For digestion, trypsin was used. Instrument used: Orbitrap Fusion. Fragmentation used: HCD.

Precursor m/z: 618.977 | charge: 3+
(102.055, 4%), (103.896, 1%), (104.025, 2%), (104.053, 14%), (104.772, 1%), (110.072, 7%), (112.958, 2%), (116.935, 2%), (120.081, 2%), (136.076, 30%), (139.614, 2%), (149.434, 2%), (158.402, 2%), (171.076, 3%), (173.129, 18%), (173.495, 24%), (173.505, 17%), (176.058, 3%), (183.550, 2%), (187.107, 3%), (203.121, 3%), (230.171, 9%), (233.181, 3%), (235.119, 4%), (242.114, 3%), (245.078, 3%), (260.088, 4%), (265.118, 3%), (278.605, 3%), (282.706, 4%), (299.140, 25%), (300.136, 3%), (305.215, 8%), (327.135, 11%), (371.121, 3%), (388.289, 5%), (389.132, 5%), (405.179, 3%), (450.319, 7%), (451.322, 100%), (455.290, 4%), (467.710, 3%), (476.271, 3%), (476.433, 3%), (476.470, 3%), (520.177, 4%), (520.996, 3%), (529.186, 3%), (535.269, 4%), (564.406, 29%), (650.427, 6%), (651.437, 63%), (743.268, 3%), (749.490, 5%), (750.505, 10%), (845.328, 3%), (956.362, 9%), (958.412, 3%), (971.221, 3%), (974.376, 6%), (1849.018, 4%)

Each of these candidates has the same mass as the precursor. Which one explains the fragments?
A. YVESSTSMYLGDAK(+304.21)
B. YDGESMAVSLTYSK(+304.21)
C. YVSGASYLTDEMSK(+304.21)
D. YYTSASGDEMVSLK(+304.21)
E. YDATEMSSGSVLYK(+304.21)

Select D (YYTSASGDEMVSLK(+304.21)).

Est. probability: 99%
Peak assignments:
451.322	y1
564.406	y2
282.706	y2++
651.437	y3
750.505	y4
327.135	b2
845.328	b8
974.376	b9
956.362	b9-H2O
299.140	a2
187.107	internal-VS
245.078	internal-DE
260.088	internal-SGD
265.118	internal-YT
389.132	internal-SGDE
102.055	imm(E)
104.053	imm(M)
136.076	imm(Y)
305.215	whole tag